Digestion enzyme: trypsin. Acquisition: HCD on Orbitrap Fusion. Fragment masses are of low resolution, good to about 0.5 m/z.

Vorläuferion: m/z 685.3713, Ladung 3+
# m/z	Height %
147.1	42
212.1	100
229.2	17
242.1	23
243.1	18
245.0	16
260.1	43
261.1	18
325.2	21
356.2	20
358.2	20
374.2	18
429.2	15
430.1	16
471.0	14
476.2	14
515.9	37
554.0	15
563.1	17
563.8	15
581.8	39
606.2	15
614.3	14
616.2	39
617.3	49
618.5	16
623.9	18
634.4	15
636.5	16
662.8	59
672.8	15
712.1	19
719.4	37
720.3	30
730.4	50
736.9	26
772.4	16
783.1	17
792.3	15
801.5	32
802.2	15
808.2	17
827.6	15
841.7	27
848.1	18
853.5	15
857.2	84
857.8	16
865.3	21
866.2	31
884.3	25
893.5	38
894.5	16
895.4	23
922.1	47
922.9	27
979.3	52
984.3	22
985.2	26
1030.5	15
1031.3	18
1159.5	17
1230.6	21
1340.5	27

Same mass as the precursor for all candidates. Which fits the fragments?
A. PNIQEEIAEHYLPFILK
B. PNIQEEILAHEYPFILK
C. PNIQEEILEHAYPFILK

A, sequence PNIQEEIAEHYLPFILK. The matched b and y ions number 24 for A, 16 for B and 16 for C.

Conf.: secure, 99%
Labelled peaks:
212.1,b2
662.8,b11++
979.3,y16++
730.4,y6
617.3,y5
922.1,y15++
260.1,y2
147.1,y1
616.2,y10++
581.8,b10++
893.5,y7
719.4,b12++
515.9,y8++
801.5,y13++
841.7,b14++
736.9,y12++
895.4,b8
242.1,y2-H2O
1230.6,y10
865.3,y14++
325.2,b3
356.2,y3-NH3 or b6++
1159.5,y9
618.5,y5 13C
894.5,y7 13C
792.3,y13-H2O++
1030.5,y8
672.8,y11++